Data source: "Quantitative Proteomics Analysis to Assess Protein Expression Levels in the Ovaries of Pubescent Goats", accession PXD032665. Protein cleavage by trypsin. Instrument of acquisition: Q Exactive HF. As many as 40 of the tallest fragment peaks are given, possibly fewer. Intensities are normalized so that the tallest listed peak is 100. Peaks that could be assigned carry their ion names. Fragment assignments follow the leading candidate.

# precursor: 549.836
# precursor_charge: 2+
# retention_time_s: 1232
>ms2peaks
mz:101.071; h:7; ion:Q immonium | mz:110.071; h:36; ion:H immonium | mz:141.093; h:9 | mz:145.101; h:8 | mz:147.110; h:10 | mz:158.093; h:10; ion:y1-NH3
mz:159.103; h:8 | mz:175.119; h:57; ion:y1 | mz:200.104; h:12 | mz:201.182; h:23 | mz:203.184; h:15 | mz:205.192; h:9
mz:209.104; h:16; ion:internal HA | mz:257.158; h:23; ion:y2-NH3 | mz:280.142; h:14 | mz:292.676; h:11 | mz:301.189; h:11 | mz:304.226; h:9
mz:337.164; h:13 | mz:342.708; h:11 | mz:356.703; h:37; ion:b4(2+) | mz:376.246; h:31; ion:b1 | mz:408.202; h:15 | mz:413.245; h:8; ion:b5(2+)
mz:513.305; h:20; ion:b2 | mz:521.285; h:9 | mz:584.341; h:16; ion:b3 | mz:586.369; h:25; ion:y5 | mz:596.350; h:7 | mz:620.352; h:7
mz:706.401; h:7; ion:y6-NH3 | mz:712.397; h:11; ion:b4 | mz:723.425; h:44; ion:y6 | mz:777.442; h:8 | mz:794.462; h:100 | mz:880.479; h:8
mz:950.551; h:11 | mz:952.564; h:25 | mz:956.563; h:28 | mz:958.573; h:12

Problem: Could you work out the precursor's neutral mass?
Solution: Neutral mass = 2 × (m/z − 1.00728) = 1097.657 Da.

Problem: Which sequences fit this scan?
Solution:
1. (+304.21)-AHAQLVR (0.99)